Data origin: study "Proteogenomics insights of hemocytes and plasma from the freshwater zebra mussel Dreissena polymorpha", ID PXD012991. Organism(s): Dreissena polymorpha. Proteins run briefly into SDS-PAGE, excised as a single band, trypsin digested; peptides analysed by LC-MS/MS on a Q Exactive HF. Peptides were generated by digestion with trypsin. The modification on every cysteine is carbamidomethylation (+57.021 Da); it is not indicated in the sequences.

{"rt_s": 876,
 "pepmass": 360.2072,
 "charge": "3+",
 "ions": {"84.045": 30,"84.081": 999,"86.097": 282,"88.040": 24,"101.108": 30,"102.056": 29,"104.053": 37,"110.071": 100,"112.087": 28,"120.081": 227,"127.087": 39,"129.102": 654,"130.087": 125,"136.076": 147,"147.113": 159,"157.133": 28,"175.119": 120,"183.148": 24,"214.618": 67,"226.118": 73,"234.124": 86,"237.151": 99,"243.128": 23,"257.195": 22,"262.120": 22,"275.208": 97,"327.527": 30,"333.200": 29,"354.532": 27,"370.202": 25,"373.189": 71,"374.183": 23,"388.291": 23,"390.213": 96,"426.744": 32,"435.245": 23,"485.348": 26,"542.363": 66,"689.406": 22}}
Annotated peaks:
| m/z | ion |
|---|---|
| 147.113 | y1+ |
| 275.208 | y2+ |
| 388.291 | y3+ |
| 485.348 | y4+ |
| 542.363 | y5+ |
| 689.406 | y6+ |
| 390.213 | b3+ |
| 129.102 | y1-H2O+ |
| 130.087 | y1-NH3+ |
| 257.195 | y2-H2O+ |
| 226.118 | b2-NH3+ |
| 373.189 | b3-NH3+ |
| 101.108 | a1+ |
| 354.532 | precursor-NH3+++ |
| 84.081 | imm. K-NH3 |
| 86.097 | imm. L/I |
| 104.053 | imm. M |
| 120.081 | imm. F |
ID: KNFM(+15.99)GPLKK
Conf.: almost certain, 99%
Also possible: nothing close
Mods: oxidation on M4
Molecular formula: C49H83N13O12S
Monoisotopic mass: 1077.6005 Da
Error: -0.7 ppm
Intensity explained: 75%
Bond coverage: 6 of 8
Source protein: Ribosomal protein L3 (DPMN_024036, A0A9D4LP06)
Location: 386-394